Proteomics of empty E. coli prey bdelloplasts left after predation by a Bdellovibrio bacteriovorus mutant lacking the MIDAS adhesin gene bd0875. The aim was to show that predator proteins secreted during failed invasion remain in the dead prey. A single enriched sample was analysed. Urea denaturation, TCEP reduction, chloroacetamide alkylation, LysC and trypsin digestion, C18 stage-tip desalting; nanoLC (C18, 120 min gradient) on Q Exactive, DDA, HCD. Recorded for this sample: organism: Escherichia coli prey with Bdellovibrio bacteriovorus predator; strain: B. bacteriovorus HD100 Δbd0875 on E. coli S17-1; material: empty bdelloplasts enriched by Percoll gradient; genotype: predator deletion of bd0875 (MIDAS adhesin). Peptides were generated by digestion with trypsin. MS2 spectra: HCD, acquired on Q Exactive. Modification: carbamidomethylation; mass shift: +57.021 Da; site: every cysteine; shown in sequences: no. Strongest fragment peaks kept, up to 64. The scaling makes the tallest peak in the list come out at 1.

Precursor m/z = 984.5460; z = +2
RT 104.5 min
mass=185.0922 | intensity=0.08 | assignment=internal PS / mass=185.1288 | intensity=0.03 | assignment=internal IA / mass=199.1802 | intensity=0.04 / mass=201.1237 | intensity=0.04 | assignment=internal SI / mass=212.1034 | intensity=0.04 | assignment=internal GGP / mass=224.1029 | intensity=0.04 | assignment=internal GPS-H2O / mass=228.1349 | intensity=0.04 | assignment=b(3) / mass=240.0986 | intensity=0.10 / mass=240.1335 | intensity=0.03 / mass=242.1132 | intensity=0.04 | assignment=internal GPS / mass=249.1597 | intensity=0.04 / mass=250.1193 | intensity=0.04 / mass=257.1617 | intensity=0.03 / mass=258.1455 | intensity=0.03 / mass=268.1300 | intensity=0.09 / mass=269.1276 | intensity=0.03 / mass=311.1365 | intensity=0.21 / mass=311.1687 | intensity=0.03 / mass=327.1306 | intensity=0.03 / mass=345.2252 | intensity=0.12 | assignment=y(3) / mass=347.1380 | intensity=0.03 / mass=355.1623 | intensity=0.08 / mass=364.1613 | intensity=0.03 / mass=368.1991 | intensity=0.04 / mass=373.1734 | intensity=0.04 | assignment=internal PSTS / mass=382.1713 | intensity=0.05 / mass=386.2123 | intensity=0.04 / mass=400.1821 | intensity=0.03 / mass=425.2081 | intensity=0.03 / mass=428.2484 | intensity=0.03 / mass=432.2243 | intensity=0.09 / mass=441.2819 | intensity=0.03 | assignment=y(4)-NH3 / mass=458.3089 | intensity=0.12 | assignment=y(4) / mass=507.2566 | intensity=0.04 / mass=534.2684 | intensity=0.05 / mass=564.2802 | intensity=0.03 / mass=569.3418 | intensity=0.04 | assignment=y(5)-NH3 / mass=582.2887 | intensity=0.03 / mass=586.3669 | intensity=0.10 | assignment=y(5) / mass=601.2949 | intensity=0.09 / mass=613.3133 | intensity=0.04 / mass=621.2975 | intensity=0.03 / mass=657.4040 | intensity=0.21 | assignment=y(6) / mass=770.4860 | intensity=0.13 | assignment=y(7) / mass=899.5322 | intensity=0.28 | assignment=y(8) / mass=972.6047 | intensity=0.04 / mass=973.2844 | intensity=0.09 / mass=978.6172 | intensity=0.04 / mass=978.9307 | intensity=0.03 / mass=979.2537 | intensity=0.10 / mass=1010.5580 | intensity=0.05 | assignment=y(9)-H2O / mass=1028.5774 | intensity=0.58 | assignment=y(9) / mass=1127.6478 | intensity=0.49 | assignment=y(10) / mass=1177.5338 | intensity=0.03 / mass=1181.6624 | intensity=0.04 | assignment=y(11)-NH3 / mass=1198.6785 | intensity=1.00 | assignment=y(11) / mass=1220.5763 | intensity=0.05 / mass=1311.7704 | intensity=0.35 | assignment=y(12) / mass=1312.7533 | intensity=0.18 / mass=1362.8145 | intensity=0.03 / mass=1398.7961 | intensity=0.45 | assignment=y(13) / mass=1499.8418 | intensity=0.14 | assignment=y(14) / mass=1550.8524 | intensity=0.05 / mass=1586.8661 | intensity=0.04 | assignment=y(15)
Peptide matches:
1. GIGGPSTSIAVEELAQLGIR [99%]
Mods: none; Calculated monoisotopic mass: 1967.0688 Da; Error: +4.4 ppm; Explained intensity: 69%; Backbone bonds with an ion: 14 of 19; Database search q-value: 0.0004; Residues whose order the peaks leave open: G1-G3, G4-P5, G18-R20